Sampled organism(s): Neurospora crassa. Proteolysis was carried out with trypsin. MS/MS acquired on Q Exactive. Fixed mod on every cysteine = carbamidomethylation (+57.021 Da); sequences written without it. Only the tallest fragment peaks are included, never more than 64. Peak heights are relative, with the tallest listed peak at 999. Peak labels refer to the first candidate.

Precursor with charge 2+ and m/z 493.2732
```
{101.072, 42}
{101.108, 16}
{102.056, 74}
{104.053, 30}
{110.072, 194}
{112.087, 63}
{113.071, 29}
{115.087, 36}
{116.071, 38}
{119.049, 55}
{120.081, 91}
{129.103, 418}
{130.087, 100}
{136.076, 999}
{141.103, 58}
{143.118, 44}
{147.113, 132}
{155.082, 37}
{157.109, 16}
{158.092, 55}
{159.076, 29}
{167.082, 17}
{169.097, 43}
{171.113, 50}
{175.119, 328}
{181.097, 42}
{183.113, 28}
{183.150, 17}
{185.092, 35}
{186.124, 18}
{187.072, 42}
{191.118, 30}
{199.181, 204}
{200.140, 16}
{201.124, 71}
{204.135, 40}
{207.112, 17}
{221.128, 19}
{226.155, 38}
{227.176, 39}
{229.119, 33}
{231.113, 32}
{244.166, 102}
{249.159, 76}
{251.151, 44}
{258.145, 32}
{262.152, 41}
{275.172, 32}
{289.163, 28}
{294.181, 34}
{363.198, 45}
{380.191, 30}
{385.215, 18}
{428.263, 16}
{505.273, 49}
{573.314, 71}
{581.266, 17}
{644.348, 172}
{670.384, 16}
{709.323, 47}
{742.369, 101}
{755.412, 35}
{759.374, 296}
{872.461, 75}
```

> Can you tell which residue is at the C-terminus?
R, that is, arginine.

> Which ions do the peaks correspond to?
101.07 Imm-Q; 112.09 Imm-R-NH3; 157.11 y1-H2O; 158.09 y1-NH3; 175.12 y1; 199.18 a2; 227.18 b2; 380.19 y7^2; 573.31 y5; 644.35 y6; 759.37 y7; 872.46 y8

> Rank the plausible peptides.
ILDANGQVR - confident, 99%

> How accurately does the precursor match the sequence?
Computed m/z 493.2749, giving -3.4 ppm error.